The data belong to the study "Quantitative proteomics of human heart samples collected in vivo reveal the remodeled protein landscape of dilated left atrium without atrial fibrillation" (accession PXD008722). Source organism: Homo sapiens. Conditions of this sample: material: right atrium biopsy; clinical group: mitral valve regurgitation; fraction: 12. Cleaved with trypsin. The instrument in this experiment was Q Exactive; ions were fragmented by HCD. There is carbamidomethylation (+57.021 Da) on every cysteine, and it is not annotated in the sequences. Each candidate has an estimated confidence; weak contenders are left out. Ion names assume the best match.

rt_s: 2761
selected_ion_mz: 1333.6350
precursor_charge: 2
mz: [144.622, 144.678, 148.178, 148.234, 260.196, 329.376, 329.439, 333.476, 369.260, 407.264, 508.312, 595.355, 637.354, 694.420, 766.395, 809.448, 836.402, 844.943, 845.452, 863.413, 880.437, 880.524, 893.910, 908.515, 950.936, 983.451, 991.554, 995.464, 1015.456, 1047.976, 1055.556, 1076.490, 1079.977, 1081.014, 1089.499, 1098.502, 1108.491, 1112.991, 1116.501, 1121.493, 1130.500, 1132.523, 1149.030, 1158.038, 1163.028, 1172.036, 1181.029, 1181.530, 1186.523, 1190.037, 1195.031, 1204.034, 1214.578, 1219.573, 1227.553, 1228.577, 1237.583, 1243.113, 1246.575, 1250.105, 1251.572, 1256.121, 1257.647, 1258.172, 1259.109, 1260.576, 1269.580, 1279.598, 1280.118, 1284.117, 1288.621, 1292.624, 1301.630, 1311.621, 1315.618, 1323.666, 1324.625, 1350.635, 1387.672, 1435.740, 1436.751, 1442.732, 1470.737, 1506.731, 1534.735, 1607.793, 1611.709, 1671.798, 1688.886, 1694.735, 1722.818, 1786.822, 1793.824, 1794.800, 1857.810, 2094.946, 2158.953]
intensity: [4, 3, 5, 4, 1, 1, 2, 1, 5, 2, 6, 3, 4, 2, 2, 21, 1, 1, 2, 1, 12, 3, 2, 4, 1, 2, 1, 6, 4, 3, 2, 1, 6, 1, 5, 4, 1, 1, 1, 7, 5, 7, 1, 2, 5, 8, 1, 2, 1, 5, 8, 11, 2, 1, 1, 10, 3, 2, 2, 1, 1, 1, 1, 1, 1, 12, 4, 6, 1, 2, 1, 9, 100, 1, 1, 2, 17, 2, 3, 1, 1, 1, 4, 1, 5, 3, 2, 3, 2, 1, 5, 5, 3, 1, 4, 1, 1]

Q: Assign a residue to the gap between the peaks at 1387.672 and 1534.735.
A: Gap: 147.063 | Match: phenylalanine (F) | Residue mass: 147.068

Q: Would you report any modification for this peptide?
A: Yes. Mods: oxidation on M9.

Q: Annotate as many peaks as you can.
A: y2 260.196; y3 407.264; y4 508.312; y5 637.354; y6 766.395; y7 880.437; y8 995.464; y9 1132.523; y10 1279.598; y11 1350.635; y13 1611.709; y15 1857.810; y20²⁺ 1227.553; b3 369.260; b5 595.355; b6 694.420; b7 809.448; b8 908.515; b9 1055.556; b12 1387.672; b13 1534.735; b14 1671.798; b14²⁺ 836.402; b15 1786.822; b15²⁺ 893.910; b16²⁺ 950.936; b17²⁺ 1015.456; b18 2158.953; b18²⁺ 1079.977; b19²⁺ 1130.500; b20²⁺ 1204.034; b21²⁺ 1260.576; y7-NH3 863.413; y14-CH4SO 1694.735; b9-CH4SO 991.554; b12-CH4SO 1323.666; b13-CH4SO 1470.737; b14-CH4SO 1607.793; b15-CH4SO 1722.818; b18-CH4SO 2094.946; b19-H2O²⁺ 1121.493; b20-H2O²⁺ 1195.031; b21-H2O²⁺ 1251.572; a8 880.524; a13 1506.731; precursor-CH4SO²⁺ 1301.630; precursor-H2O²⁺ 1324.625

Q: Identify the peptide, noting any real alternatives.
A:
#1 LVRPEVDVM[+15.9949]CTAFHDNEETFLK (0.99)